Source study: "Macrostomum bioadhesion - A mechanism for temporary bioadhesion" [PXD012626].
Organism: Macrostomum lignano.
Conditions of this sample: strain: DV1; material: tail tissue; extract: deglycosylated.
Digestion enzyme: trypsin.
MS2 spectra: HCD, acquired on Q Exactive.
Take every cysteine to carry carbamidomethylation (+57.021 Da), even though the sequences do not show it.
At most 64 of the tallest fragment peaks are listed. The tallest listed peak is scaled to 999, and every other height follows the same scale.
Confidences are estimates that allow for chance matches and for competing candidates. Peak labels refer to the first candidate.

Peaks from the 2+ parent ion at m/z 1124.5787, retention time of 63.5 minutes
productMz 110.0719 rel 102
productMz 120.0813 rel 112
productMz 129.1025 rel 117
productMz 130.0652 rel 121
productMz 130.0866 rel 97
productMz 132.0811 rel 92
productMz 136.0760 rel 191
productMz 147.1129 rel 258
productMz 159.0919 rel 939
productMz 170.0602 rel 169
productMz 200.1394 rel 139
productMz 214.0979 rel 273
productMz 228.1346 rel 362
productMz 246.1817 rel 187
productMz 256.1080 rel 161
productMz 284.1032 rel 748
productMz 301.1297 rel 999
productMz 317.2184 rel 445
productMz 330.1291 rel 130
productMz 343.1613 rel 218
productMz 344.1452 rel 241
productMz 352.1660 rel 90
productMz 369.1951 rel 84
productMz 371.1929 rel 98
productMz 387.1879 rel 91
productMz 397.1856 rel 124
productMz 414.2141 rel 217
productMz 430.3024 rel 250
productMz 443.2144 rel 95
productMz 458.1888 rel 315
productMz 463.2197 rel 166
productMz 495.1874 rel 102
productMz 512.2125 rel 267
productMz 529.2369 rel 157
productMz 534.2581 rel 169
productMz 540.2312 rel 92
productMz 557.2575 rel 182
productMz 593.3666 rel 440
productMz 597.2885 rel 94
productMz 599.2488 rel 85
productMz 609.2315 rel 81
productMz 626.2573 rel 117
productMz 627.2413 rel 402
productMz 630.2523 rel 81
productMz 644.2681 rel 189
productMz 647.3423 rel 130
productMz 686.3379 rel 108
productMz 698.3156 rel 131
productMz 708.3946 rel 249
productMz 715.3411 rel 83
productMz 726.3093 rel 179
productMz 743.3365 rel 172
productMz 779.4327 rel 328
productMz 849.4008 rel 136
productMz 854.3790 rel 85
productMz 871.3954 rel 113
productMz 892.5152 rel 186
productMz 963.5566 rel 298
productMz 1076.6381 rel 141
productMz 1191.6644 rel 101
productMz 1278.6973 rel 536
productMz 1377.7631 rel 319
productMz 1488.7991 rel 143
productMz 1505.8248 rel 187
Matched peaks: y1-H2O = 129.1025; y1-NH3 = 130.0866; immonium Y = 136.0760; y1 = 147.1129; immonium W = 159.0919; internal NL-CO = 200.1394; internal NL = 228.1346; y2 = 246.1817; b2-NH3 = 284.1032; b2 = 301.1297; y3 = 317.2184; internal DDV = 330.1291; internal NLD = 343.1613; internal LDD = 344.1452; internal ALAD = 371.1929; internal SDIA = 387.1879; b3-NH3 = 397.1856; b3 = 414.2141; y4 = 430.3024; internal LDDV = 443.2144; internal NLDD = 458.1888; internal LADY = 463.2197; b4-NH3 = 512.2125; b4 = 529.2369; y5 = 593.3666; b5-H2O = 626.2573; b5-NH3 = 627.2413; b5 = 644.2681; y6 = 708.3946; a6 = 715.3411; b6-NH3 = 726.3093; b6 = 743.3365; y7 = 779.4327; b7 = 871.3954; y8 = 892.5152; y9 = 963.5566; y10 = 1076.6381; y11 = 1191.6644; y12 = 1278.6973; y13 = 1377.7631; y14-NH3 = 1488.7991; y14 = 1505.8248
First choice: WNLDDVQVSDIALADYIAVK
Chance of being right: 0.99
Could also be: none
PTMs: none
Chemical formula: C102H158N24O33
Precursor mass error: +0.2 ppm
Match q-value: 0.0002